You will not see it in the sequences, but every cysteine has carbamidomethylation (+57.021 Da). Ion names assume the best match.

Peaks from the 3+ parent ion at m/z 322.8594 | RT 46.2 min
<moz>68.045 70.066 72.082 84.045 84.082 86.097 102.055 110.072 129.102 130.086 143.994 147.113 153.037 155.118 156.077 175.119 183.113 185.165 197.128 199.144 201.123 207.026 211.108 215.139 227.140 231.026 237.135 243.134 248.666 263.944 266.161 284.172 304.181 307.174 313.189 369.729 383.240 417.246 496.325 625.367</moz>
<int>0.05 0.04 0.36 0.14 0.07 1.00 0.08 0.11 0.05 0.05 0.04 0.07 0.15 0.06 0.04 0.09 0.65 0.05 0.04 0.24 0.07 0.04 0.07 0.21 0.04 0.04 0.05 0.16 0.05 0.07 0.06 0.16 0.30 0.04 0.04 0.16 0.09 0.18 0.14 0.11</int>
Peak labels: 147.11 is y1; 284.17 is y2; 383.24 is y3; 496.33 is y4; 248.67 is y4++; 625.37 is y5; 313.19 is y5++; 369.73 is y6++; 129.10 is y1-H2O; 130.09 is y1-NH3; 266.16 is y2-H2O; 304.18 is y5-H2O++; 211.11 is b2-H2O; 102.06 is a1; 201.12 is a2; 215.14 is internal LE-CO; 237.14 is internal VH; 243.13 is internal LE; 72.08 is V immonium; 84.05 is E-H2O immonium; 84.08 is K-NH3 immonium; 86.10 is L/I immonium; 110.07 is H immonium
Suggested sequence: EVLEIVHK, near certain, 99%
Mods: none
Calculated monoisotopic mass: 965.5546 Da
Precursor error: +1.8 ppm
Share of listed intensity explained: 66%
Bond coverage: 6 of 7
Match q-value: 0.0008
Source protein: S-adenosylmethionine synthase (WBGene00092819, A0A2A6BEC4)
Position in protein: 332-339
Species: Pristionchus pacificus

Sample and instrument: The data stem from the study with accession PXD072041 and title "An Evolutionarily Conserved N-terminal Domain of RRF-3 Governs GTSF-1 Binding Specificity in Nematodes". Organisms in this study: Caenorhabditis briggsae and Pristionchus pacificus. Gravid adult lysate immunoprecipitation; short SDS-PAGE run, in-gel trypsin digestion, StageTip desalting; nano-LC C18 94 min gradient on Q Exactive Plus, top 10 data-dependent acquisition, label-free quantification with MaxQuant. Experimental condition: material: whole animals (gravid adults); genotype: wild type; treatment: IgG control (rabbit IgG); time: adult; extract: immunoprecipitation. The digesting enzyme was trypsin. Fragmentation was carried out by HCD, with Q Exactive Plus as the instrument.